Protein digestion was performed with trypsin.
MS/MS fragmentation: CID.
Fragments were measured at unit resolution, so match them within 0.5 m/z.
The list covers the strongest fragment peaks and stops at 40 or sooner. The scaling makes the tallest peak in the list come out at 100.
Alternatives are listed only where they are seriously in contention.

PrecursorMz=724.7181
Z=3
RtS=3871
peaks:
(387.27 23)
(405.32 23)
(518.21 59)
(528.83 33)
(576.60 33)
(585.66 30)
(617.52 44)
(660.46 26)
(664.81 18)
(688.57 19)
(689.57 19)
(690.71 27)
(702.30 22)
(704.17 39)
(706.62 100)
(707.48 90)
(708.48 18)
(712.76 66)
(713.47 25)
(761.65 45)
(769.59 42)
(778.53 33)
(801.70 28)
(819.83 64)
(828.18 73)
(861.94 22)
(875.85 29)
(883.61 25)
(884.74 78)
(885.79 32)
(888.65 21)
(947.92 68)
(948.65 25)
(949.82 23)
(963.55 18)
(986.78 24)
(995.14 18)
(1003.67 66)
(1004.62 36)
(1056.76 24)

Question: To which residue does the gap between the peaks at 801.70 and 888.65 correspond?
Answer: Measured gap 86.95 versus residue mass 87.03: a match to serine (S).

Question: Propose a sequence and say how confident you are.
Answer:
1. KAINDGLQTDIDSALVIEEK, 0.99

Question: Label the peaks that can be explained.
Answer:
y_3	405.32
y_4	518.21
y_5	617.52
y_7	801.70
y_8	888.65
y_9	1003.67
b_10	1056.76
b_10^2+	528.83
b_11^2+	585.66
b_15^2+	778.53
b_16^2+	828.18
b_17^2+	884.74
y_3-18	387.27
b_11-18^2+	576.60
b_17-18^2+	875.85
y_9 isotope	1004.62

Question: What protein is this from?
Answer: short-chain-enoyl-CoA hydratase (SAMN02745229_03522, A0A1M6DGN5, Butyrivibrio fibrisolvens), residues 209 to 228.

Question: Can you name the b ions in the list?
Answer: b10, b11, b15, b16 and b17.

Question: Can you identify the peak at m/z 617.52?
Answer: m/z 617.52 = y_5; the last 5 residues (VIEEK), charge 1+.

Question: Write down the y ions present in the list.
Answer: y3, y4, y5, y7, y8 and y9.